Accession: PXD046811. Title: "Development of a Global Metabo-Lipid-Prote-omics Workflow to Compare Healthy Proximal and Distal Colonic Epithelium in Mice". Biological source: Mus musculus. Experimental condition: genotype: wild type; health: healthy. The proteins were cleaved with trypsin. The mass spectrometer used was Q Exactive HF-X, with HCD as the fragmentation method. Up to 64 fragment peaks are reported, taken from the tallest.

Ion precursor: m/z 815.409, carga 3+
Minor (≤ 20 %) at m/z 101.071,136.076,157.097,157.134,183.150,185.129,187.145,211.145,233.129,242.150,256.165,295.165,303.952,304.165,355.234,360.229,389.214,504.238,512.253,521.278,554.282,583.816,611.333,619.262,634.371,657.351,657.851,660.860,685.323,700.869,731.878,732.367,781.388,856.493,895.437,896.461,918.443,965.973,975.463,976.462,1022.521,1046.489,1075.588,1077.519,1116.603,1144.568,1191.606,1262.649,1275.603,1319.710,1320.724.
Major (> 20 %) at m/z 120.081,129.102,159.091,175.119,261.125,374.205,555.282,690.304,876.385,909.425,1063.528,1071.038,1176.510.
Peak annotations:
120.081 → F immonium
1071.038 → y18++
876.385 → y7
690.304 → y6
909.425 → y15++
129.102 → a2
159.091 → W immonium
175.119 → y1
619.262 → y5
965.973 → y16++
1022.521 → y17++
211.145 → internal-PL
685.323 → y12++
183.150 → internal-PL-CO
504.238 → y4
389.214 → y3
157.097 → b2
1075.588 → b9
304.165 → b3
976.462 → y8 iso1
1046.489 → y9
136.076 → Y immonium
1144.568 → y19++
975.463 → y8
Sequences that fit:
#1 GVFPLLYREPPEAVWADDVDR (confidence 90%)
Mods: none | Chemical formula: C113H166N28O33 | Theoretical neutral mass: 2443.2172 Da | Matched intensity: 50% | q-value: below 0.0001